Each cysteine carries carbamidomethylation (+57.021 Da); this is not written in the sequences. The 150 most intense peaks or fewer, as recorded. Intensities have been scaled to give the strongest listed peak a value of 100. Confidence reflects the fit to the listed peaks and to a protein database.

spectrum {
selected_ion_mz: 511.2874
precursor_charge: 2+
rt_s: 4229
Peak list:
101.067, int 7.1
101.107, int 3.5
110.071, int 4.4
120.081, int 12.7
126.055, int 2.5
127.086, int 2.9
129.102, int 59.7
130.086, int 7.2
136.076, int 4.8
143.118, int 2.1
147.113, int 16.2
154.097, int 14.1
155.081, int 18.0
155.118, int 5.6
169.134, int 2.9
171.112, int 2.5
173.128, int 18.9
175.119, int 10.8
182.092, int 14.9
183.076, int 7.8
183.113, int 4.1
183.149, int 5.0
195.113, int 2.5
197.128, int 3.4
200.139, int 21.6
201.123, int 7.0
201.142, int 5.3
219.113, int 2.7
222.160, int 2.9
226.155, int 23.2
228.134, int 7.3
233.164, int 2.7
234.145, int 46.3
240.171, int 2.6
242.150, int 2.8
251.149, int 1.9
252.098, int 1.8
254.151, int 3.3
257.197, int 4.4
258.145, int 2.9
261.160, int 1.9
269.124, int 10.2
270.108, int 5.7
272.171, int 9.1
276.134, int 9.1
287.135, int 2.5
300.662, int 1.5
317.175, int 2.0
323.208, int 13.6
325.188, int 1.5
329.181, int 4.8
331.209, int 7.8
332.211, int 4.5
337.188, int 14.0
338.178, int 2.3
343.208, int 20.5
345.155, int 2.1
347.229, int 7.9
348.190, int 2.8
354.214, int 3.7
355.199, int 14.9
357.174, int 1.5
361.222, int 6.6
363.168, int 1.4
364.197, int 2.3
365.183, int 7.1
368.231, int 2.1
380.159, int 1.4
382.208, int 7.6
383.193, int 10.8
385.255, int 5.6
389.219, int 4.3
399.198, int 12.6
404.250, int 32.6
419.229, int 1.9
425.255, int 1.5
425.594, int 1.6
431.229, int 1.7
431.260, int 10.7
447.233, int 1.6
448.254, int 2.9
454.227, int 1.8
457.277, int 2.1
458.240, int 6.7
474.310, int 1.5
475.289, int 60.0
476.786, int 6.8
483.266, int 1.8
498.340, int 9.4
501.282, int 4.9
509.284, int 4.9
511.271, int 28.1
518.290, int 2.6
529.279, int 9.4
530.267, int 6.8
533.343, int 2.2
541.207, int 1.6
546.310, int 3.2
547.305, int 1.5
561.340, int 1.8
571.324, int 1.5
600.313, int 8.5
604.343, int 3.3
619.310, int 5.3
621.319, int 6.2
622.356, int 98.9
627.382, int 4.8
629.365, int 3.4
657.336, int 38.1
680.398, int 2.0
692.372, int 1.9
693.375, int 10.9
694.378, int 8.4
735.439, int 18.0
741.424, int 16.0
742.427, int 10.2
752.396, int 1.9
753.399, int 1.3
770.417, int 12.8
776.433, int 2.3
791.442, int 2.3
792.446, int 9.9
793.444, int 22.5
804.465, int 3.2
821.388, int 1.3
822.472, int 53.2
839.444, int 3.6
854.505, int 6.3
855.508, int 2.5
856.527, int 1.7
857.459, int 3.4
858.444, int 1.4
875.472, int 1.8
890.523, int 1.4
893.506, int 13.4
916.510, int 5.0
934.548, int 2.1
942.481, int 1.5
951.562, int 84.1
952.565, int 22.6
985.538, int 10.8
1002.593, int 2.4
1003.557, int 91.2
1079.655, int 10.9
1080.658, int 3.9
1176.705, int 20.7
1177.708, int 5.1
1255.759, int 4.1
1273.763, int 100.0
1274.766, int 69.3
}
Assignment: QASLFAGLSK (0.99)
Molecular formula: C46H76N12O14; Calculated mass: 1020.5604 Da; Precursor mass error: -0.1 ppm; Matched intensity: 37%; Cleavages seen: 9 of 9; Order not fixed by the main ion series: none
Fragment ions: 101.107 imm K | 120.081 imm F | 129.102 y1-H2O | 130.086 y1-NH3 | 147.113 y1 | 182.092 b2-H2O | 183.076 b2-NH3 | 234.145 y2 | 242.150 internal AGL | 258.145 internal GLS | 269.124 b3-H2O | 270.108 b3-NH3 | 276.134 internal FAG | 287.135 b3 | 329.181 internal AGLS | 347.229 y3 | 348.190 internal SLF | 382.208 b4-H2O | 383.193 b4-NH3 | 389.219 internal LFAG | 404.250 y4 | 419.229 internal ASLF | 457.277 y5-H2O | 475.289 y5 | 529.279 b5-H2O | 600.313 b6-H2O | 604.343 y6-H2O | 622.356 y6 | 657.336 b7-H2O | 735.439 y7 | 770.417 b8-H2O | 804.465 y8-H2O | 822.472 y8 | 857.459 b9-H2O | 893.506 y9

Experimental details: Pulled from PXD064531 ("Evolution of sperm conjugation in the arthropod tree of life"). Conditions of this sample: organism: Cuerna striata; material: spermatostyles (pooled from several males); extract: SDS-PAGE gel slice, in-gel tryptic digest; fraction: gel slice 2. For digestion, trypsin was used. Source instrument: Orbitrap Fusion Lumos.